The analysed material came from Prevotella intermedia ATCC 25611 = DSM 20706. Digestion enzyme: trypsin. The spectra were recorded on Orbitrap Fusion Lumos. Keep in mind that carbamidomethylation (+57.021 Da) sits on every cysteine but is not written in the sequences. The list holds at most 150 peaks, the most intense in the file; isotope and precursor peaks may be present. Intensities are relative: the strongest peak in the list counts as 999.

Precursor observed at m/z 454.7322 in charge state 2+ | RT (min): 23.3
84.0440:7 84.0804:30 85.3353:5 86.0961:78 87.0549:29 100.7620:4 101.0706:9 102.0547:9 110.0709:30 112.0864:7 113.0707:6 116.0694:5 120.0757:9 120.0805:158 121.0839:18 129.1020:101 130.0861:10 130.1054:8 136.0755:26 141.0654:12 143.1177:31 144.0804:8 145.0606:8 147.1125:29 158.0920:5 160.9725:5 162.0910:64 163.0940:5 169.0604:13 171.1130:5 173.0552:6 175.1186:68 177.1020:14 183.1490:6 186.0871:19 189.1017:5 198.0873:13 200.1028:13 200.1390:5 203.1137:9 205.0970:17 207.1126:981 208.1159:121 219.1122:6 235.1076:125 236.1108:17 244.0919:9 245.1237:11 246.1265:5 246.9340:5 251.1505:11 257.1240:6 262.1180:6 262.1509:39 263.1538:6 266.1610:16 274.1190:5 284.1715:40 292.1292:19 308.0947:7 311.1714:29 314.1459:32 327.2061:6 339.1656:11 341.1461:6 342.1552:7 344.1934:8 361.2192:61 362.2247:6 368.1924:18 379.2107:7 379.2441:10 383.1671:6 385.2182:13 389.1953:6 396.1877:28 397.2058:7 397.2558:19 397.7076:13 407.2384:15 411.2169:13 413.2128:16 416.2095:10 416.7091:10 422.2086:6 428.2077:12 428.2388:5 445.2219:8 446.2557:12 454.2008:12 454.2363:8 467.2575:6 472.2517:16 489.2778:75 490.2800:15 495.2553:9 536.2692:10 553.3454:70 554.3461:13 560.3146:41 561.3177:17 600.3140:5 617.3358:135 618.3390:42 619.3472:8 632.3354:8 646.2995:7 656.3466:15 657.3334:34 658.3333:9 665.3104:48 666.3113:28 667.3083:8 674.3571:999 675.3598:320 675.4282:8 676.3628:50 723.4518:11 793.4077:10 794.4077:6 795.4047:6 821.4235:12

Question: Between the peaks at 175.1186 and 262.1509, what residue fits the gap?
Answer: Peak-to-peak difference 87.0323; matches serine (S), residue mass 87.0320.

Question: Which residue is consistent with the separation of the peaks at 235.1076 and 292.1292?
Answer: The spacing of 57.0216 matches glycine (G), whose residue mass is 57.0215.

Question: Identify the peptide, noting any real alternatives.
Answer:
1) SFGGAQVSR - 0.99

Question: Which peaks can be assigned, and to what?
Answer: 674.36 y7, 207.11 a2, 675.36 y7 M+1, 120.08 imm(F), 617.34 y6, 235.11 b2, 208.12 a2 M+1, 489.28 y4, 175.12 y1, 361.22 y3, 676.36 y7 M+2, 618.34 y6 M+1, 560.31 y5, 262.15 y2, 657.33 y7-NH3, 314.15 int GGAQ, 292.13 b3, 186.09 int GGA, 121.08 imm(F) M+1, 236.11 b2 M+1, 561.32 y5 M+1, 205.10 int FG, 472.25 y4-NH3, 490.28 y4 M+1, 656.35 y7-H2O, 177.10 int FG-CO, 200.10 int AQ, 411.22 y8^2, 821.42 y8, 245.12 y2-NH3, 658.33 y7-NH3 M+1, 101.07 imm(Q), 344.19 y3-NH3, 619.35 y6 M+2, 112.09 imm(R-NH3), 84.04 imm(Q-NH3), 362.22 y3 M+1, 263.15 y2 M+1, 262.12 int FGG, 257.12 int GAQ, 600.31 y6-NH3, 274.12 b3-H2O, 158.09 y1-NH3
Probable second peptide in the scan: EGGIGVIHK/2 at m/z 455.26, with 147.11 y1, 244.09 b3, 284.17 y2, 397.26 y3, 553.35 y5, 723.45 y7